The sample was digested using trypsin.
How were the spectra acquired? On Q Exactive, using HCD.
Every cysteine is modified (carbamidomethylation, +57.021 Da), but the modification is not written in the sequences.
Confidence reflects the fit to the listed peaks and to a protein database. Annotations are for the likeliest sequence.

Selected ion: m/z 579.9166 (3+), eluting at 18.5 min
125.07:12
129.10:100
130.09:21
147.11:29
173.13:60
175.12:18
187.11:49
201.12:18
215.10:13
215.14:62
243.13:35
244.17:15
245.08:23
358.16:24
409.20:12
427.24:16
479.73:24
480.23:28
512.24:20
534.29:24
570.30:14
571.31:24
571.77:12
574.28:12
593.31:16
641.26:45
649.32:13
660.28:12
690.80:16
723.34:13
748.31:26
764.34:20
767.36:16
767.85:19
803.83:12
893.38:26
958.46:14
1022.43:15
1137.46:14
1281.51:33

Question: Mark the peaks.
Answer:
  129.10 y1-18
  215.14 a2
  187.11 y3-17^2+
  641.26 y12^2+
  243.13 b2
  1281.51 y12
  147.11 y1
  893.38 y8
  748.31 y14^2+
  534.29 y5
  358.16 b3
  245.08 internal-ED
  130.09 y1-17
  764.34 y7
  690.80 y13^2+
  1022.43 y9
  1137.46 y10
  215.10 internal-DV
  649.32 y6
  803.83 y15-18^2+

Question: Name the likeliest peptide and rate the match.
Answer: IEDVGSDEEDDSGKDK (99%)

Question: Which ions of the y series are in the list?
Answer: y1, y5, y6, y7, y8, y9, y10, y12, y13 and y14.